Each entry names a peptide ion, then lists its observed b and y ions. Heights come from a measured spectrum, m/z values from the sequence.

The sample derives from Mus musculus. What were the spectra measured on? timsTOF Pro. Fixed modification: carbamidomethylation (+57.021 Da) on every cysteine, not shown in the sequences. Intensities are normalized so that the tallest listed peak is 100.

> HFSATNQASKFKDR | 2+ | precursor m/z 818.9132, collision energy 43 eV
372.167[94] b_3
544.251[14] b_5
658.294[75] b_6
780.436[38] y_6
786.353[94] b_7
851.473[100] y_7
1093.575[83] y_9

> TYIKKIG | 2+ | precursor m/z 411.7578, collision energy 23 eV
317.218[67] y_3
378.202[37] b_3
445.313[100] y_4
558.397[84] y_5
634.392[33] b_5
721.461[40] y_6

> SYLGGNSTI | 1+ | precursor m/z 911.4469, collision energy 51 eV
320.182[64] y_3
364.187[97] b_3
421.208[39] b_4
434.225[59] y_4
478.230[59] b_5
491.246[100] y_5
548.267[39] y_6
592.273[79] b_6
661.352[71] y_7
679.305[78] b_7
780.352[96] b_8
824.415[45] y_8

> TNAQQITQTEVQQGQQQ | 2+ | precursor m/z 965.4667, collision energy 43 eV
415.194[58] b_4
460.215[48] y_4
543.252[51] b_5
588.274[52] y_5
656.336[64] b_6
716.332[100] y_6
757.384[81] b_7
815.401[56] y_7
885.442[58] b_8
944.443[81] y_8
986.490[73] b_9
1045.491[27] y_9

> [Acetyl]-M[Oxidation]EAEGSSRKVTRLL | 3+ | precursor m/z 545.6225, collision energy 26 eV
319.096[12] b_2
390.133[3] b_3
401.287[6] y_3
443.303[10] y_7²⁺
486.819[6] y_8²⁺
502.335[12] y_4
519.176[12] b_4
530.335[11] y_9²⁺
558.846[39] y_10²⁺
567.266[13] b_10²⁺
601.403[13] y_5
623.367[35] y_11²⁺
658.886[32] y_12²⁺
723.407[100] y_13²⁺
729.498[4] y_6

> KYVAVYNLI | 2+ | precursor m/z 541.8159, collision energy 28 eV
391.234[35] b_3
462.271[48] b_4
522.292[23] y_4
561.340[100] b_5
621.361[24] y_5
692.398[16] y_6
724.403[97] b_6
838.446[95] b_7
951.530[84] b_8
954.529[5] y_8

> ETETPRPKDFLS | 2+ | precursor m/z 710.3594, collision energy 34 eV
461.188[100] b_4
706.377[43] y_6
714.342[58] b_6
811.394[85] b_7
862.478[87] y_7
939.489[9] b_8
959.531[49] y_8
1054.516[62] b_9
1060.579[72] y_9

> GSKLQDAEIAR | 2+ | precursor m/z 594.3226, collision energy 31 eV
386.240[49] b_4
559.320[31] y_5
629.325[65] b_6
674.347[37] y_6
700.362[85] b_7
802.405[100] y_7
915.489[82] y_8
1013.526[80] b_10

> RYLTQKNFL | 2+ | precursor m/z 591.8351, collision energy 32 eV
320.172[31] b_2
393.213[55] y_3
521.308[86] y_4
534.303[48] b_4
649.367[89] y_5
662.362[99] b_5
790.457[100] b_6
904.500[81] b_7

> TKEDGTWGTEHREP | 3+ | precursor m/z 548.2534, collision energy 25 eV
334.162[92] y_5²⁺
359.193[62] b_3
401.214[48] y_3
413.196[65] y_7²⁺
438.198[62] b_8²⁺
474.219[54] b_4
488.722[55] b_9²⁺
506.236[44] y_8²⁺
531.241[52] b_5
538.273[78] y_4
553.243[62] b_10²⁺
585.270[61] y_10²⁺
621.773[62] b_11²⁺
632.289[68] b_6
642.784[49] y_11²⁺
667.316[37] y_5
707.305[100] y_12²⁺
764.345[38] b_13²⁺
768.363[31] y_6
818.368[38] b_7
825.385[56] y_7
875.389[10] b_8
976.437[9] b_9
1011.464[66] y_8

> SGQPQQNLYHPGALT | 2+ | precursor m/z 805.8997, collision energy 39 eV
370.172[16] b_4
458.261[40] y_5
498.231[28] b_5
595.320[100] y_6
626.289[23] b_6
740.332[29] b_7
758.383[16] y_7
853.416[8] b_8
871.467[34] y_8
985.510[44] y_9

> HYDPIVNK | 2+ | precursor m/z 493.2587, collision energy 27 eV
301.130[57] b_2
360.224[62] y_3
416.156[86] b_3
513.209[67] b_4
570.361[100] y_5
626.293[39] b_5
685.388[47] y_6
725.362[70] b_6
839.405[53] b_7
848.451[65] y_7

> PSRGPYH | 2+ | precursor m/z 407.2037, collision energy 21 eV
319.140[38] y_2
341.193[23] b_3
398.215[9] b_4
473.214[63] y_4
495.267[36] b_5
629.315[26] y_5
658.331[100] b_6
716.347[38] y_6

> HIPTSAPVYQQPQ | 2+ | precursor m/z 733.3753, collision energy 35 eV
372.188[10] y_3
449.251[57] b_4
500.246[41] y_4
607.320[100] b_6
663.310[50] y_5
762.378[10] y_6
803.441[36] b_8
859.431[50] y_7
930.468[21] y_8
966.504[36] b_9
1094.563[8] b_10